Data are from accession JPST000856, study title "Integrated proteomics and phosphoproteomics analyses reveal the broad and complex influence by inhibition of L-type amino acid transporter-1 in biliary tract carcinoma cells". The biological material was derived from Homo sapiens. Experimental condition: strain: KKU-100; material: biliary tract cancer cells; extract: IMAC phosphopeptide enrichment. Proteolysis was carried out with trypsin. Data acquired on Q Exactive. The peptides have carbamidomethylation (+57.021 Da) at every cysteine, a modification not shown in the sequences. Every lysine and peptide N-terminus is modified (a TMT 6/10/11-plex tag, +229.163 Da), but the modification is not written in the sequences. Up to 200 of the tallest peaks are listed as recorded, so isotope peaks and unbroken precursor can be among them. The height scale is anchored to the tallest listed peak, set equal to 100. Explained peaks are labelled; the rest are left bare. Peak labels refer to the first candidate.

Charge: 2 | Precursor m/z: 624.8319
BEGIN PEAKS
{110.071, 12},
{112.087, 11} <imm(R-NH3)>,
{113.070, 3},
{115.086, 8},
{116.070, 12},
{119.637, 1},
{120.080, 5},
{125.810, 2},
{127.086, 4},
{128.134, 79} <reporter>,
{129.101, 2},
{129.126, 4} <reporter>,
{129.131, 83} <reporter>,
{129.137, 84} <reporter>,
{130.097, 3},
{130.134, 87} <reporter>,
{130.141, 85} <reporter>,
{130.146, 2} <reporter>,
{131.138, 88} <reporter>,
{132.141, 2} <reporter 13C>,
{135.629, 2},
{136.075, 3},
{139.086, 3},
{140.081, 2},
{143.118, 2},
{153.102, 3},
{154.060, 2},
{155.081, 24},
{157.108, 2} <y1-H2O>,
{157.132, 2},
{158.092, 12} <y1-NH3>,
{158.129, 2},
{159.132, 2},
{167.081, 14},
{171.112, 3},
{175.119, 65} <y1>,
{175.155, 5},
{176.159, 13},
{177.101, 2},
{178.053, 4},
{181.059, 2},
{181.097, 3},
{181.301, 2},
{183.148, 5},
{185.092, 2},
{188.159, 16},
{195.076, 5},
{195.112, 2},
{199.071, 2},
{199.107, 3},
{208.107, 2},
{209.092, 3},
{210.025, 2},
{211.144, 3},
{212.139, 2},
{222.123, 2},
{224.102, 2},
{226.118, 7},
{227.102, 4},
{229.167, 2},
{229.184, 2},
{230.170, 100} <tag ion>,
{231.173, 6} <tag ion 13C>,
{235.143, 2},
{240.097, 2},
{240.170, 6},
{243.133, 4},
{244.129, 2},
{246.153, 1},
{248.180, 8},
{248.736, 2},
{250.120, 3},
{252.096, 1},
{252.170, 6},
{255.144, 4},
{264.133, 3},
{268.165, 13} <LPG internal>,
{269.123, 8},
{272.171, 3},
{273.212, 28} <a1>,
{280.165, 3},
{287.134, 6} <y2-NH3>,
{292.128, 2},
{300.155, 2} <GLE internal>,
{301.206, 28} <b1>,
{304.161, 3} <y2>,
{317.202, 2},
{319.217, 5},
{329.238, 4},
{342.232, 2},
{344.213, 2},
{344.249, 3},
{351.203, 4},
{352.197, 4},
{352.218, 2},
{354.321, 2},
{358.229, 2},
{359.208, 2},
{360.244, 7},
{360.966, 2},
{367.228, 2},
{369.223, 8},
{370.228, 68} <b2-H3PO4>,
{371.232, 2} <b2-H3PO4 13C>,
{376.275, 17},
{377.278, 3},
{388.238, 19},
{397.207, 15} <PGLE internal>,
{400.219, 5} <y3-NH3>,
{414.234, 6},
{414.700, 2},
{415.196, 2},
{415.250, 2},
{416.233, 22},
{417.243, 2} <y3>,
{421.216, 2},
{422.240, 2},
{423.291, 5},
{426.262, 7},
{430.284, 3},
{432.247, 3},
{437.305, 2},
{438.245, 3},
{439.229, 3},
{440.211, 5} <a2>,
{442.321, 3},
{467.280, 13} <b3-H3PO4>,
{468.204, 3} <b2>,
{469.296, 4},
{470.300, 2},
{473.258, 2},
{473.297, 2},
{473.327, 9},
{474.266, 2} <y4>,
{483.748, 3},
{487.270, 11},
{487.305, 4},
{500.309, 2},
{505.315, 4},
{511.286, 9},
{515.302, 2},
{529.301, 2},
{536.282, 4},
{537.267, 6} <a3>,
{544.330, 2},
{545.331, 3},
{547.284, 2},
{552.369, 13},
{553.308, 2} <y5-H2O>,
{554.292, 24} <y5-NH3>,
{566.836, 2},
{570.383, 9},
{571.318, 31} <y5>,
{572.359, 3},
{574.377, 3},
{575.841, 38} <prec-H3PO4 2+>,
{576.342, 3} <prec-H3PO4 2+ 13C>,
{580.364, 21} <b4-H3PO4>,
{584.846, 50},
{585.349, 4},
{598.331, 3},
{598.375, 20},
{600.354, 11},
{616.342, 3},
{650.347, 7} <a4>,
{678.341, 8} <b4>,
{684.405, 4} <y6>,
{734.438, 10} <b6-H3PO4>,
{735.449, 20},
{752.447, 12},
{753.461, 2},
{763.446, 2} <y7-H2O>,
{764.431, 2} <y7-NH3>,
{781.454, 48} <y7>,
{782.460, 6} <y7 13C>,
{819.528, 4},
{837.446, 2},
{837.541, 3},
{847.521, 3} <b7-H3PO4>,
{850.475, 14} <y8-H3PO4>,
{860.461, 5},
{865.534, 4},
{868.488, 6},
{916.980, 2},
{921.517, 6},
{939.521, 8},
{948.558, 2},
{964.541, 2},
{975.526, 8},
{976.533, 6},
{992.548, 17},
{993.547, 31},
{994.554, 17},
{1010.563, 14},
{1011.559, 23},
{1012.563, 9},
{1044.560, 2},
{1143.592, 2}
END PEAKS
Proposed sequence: AS(ph)PLPGLER (very high)
Modifications: phosphorylation on S2; Elemental formula: C49[13C]4H91N13[15N]O18P; Precursor error: +1.2 ppm; Matched intensity: 58%; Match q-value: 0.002; Protein: Serine/threonine-protein kinase MARK2 (MARK2, Q7KZI7); Residues: 455-463; Taxon: Homo sapiens; Termini: one end was not made by the enzyme; Order not shown by the fragments: none